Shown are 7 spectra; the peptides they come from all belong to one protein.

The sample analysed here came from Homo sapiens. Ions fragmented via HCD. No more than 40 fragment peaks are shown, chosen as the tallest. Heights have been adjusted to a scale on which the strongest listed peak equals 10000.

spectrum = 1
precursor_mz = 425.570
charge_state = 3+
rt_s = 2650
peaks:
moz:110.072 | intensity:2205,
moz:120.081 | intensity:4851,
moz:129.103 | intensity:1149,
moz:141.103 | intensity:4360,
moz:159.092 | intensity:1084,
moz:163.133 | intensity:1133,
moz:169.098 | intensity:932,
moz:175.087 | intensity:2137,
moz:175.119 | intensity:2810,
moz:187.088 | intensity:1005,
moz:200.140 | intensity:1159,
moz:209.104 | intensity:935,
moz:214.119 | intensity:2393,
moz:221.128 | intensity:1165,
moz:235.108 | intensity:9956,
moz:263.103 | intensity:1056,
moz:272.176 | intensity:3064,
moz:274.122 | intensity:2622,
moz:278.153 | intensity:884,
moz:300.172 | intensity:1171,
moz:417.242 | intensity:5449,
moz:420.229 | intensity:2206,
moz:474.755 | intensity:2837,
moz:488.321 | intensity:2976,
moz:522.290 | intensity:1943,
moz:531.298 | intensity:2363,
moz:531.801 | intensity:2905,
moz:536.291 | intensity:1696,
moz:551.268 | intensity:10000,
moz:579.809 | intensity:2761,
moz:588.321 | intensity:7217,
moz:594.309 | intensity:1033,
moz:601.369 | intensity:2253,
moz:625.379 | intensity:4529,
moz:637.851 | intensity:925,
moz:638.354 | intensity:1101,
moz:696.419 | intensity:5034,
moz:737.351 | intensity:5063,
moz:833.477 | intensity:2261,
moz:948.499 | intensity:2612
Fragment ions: 588.321 is y10++, 417.242 is y7++, 696.419 is y6, 625.379 is y5, 488.321 is y4, 531.801 is y9++ iso1, 474.755 is y8++, 175.119 is y1, 579.809 is y10-NH3++, 948.499 is y8, 214.119 is b2, 531.298 is y9++, 833.477 is y7, 110.072 is imm(H), 522.290 is y9-H2O++, 638.354 is precursor++ iso1, 209.104 is internal-HA, 637.851 is precursor++
Ranked matches:
1. VNLDHAHSLLR, 90%

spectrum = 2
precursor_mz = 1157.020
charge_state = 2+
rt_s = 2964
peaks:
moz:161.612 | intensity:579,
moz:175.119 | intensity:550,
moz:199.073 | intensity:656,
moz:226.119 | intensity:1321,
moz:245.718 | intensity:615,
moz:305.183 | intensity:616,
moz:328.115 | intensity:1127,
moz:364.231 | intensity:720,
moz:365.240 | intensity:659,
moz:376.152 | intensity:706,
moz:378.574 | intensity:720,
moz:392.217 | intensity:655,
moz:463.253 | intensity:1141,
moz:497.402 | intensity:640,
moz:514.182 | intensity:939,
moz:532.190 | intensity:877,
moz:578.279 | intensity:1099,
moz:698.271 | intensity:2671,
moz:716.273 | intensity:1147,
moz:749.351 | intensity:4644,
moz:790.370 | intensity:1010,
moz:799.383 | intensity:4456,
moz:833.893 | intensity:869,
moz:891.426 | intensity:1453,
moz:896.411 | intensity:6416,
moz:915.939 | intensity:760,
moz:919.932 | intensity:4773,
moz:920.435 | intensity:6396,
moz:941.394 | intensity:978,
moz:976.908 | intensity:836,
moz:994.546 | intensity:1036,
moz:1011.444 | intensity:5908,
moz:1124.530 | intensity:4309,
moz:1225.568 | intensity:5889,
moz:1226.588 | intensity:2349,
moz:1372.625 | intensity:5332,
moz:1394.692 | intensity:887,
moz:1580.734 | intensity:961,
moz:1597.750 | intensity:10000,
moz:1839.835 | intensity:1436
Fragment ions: 1597.750 is y15, 896.411 is y9, 920.435 is y18++ iso1, 1011.444 is y10, 1225.568 is y12, 1372.625 is y13, 919.932 is y18++, 749.351 is y8, 799.383 is y15++, 1124.530 is y11, 698.271 is b7-H2O, 891.426 is y17++, 226.119 is internal-PQ, 716.273 is b7, 463.253 is y5, 328.115 is b3-H2O, 578.279 is y6, 790.370 is y15-H2O++, 941.394 is b9, 1580.734 is y15-NH3, 514.182 is b5-H2O, 532.190 is b5, 833.893 is y16-H2O++, 199.073 is b2-H2O, 392.217 is y4, 305.183 is y3
Ranked matches:
1. DTEEGPSPQFTLDFGNDASSAK, 99%

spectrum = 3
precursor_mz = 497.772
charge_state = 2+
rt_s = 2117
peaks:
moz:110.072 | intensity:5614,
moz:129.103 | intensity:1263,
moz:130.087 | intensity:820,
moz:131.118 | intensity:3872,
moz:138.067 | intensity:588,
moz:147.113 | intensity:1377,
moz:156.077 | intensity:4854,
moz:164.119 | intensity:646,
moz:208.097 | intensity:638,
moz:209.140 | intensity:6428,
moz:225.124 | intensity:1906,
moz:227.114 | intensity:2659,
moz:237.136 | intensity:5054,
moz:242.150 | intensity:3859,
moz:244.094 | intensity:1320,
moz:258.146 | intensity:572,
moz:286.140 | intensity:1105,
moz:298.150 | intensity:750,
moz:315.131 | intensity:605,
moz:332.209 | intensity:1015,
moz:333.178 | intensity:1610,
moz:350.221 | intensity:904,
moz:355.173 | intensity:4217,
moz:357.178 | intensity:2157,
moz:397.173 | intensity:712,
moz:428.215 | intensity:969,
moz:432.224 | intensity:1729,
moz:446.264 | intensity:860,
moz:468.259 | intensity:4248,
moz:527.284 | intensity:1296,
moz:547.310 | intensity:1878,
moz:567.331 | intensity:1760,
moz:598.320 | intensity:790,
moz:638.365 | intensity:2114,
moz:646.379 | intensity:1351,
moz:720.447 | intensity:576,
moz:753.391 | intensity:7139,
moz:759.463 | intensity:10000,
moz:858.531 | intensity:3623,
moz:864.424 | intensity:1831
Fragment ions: 753.391 is y8, 110.072 is imm(H), 156.077 is y1, 468.259 is y5, 355.173 is y4, 242.150 is b2, 227.114 is y2, 357.178 is b3, 638.365 is y7, 225.124 is b2-NH3, 864.424 is y9-NH3, 567.331 is y6, 432.224 is y9-H2O++, 244.094 is internal-QD, 527.284 is b5, 286.140 is internal-DAV, 428.215 is b4, 298.150 is y3, 315.131 is internal-QDA, 138.067 is y1-H2O
Ranked matches:
1. LQDAVLGAAH, 99%

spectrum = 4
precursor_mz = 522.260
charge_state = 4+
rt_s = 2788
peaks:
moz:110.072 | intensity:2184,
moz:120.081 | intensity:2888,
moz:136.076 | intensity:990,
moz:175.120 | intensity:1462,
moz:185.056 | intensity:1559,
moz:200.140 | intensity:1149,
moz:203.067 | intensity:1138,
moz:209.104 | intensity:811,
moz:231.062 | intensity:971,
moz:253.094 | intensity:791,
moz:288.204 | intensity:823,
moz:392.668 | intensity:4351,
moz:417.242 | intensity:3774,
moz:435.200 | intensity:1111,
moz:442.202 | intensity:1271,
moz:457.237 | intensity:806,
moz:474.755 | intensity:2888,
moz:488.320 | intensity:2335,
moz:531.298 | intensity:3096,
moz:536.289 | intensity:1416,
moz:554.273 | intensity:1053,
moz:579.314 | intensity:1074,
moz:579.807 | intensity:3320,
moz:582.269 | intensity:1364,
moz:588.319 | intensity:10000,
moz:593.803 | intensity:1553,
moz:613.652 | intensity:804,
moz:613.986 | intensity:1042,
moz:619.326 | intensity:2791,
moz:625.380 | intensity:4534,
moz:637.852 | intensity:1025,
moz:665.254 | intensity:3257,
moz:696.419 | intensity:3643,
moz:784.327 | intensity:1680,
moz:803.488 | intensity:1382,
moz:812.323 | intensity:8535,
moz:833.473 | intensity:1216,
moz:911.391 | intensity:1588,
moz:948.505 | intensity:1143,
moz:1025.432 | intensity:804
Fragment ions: 588.319 is y10++, 812.323 is b6, 625.380 is y5, 417.242 is y7++, 696.419 is y6, 579.807 is y10-NH3++, 665.254 is b5, 531.298 is y9++, 120.081 is imm(F), 474.755 is y8++, 619.326 is y15+++, 488.320 is y4, 110.072 is imm(H), 784.327 is a6, 911.391 is b7, 175.120 is y1, 582.269 is internal-YRDF, 833.473 is y7, 948.505 is y8, 203.067 is a2, 435.200 is internal-DYR, 579.314 is y10-H2O++, 637.852 is y11++, 136.076 is imm(Y), 231.062 is b2, 288.204 is y2, 209.104 is internal-HA, 1025.432 is b8, 253.094 is internal-DH
Ranked matches:
1. DDYRDFVNLDHAHSLLR, 99%

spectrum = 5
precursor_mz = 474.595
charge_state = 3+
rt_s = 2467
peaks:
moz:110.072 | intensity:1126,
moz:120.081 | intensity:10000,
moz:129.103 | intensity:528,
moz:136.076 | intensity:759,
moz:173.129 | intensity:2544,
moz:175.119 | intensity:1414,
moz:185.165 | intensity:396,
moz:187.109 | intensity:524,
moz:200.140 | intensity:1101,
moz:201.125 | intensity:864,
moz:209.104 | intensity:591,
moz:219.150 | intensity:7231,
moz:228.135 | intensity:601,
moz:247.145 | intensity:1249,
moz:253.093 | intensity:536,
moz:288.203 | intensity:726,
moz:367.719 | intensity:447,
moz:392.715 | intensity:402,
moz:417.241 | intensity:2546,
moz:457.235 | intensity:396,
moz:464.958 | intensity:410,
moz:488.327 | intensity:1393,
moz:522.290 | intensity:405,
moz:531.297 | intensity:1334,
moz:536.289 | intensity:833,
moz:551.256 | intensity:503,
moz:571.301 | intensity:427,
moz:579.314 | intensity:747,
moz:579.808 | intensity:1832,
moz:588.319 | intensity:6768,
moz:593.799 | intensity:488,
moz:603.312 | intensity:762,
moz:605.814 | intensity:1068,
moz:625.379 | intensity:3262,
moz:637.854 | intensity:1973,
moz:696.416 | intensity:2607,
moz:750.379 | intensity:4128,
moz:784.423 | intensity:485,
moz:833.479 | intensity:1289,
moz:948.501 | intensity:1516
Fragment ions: 120.081 is imm(F), 219.150 is a2, 588.319 is y10++, 625.379 is y5, 696.416 is y6, 417.241 is y7++, 173.129 is internal-SL-CO, 637.854 is y11++, 579.808 is y10-NH3++, 948.501 is y8, 175.119 is y1, 531.297 is y9++, 833.479 is y7, 247.145 is b2, 110.072 is imm(H), 200.140 is internal-NL-CO, 201.125 is internal-SL, 579.314 is y10-H2O++, 288.203 is y2, 228.135 is internal-NL, 209.104 is internal-HA, 253.093 is internal-DH, 522.290 is y9-H2O++
Ranked matches:
1. FVNLDHAHSLLR, 99%

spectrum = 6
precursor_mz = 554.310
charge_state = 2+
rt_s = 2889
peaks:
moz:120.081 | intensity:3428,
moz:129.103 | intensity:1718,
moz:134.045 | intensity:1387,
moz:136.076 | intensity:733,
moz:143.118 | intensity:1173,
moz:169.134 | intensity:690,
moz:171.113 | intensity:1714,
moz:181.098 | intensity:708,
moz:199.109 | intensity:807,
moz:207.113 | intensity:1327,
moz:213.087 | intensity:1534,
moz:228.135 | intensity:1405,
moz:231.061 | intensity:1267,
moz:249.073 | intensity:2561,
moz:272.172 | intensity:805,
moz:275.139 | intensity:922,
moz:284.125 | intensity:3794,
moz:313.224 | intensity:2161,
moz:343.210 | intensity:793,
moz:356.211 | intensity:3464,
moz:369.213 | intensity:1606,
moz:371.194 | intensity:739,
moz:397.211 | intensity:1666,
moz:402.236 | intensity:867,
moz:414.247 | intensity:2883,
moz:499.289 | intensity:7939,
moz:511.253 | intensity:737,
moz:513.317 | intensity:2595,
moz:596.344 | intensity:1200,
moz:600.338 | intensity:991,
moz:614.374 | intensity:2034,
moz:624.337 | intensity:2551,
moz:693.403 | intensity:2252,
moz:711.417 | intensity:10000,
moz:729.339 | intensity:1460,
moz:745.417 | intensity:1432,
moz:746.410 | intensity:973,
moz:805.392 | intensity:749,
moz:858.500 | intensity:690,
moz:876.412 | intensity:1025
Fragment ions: 711.417 is y7, 284.125 is b3, 356.211 is y7++, 414.247 is y4, 513.317 is y5, 693.403 is y7-H2O, 171.113 is internal-VA, 397.211 is b4, 369.213 is a4, 213.087 is b2, 143.118 is internal-VA-CO, 199.109 is internal-PT, 272.172 is y2, 343.210 is y3, 181.098 is internal-PT-H2O
Ranked matches:
1. PDALPTVAAPR, 90%

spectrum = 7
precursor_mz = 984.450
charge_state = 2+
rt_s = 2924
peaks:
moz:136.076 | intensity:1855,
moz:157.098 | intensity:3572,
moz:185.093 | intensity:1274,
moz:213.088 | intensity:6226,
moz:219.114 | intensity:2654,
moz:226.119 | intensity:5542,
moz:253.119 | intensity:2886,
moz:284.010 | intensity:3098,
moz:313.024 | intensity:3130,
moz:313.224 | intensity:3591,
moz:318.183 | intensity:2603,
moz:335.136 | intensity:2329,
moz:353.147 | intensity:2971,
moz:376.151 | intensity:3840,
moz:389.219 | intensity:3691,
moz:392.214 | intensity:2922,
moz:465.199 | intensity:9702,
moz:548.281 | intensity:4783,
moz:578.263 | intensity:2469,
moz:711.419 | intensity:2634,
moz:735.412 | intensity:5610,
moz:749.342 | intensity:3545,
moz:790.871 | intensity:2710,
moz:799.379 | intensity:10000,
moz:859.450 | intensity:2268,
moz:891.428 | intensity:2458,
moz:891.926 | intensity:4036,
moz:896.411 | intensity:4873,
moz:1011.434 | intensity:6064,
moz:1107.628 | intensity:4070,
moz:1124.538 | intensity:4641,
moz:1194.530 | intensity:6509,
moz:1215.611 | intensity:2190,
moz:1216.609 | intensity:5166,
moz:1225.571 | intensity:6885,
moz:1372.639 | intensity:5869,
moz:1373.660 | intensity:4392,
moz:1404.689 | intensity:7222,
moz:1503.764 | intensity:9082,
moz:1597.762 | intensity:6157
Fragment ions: 799.379 is y15++, 1225.571 is y12, 1597.762 is y15, 1011.434 is y10, 1372.639 is y13, 896.411 is y9, 891.926 is y17++ iso1, 749.342 is y8, 353.147 is b4-H2O, 392.214 is y4, 790.871 is y15-NH3++, 578.263 is b6-H2O, 891.428 is y17++
Ranked matches:
1. EGPSPQFTLDFGNDASSAK, 90%

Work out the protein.
Programmed cell death protein 2-like (PDCD2L, Q9BRP1).

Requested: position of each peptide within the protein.
PDALPTVAAPR (36-46), DTEEGPSPQFTLDFGNDASSAK (133-154), EGPSPQFTLDFGNDASSAK (136-154), LQDAVLGAAH (167-176), DDYRDFVNLDHAHSLLR (196-212), FVNLDHAHSLLR (201-212), VNLDHAHSLLR (202-212).

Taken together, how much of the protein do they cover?
Sequence coverage: 60/358 residues, 17%.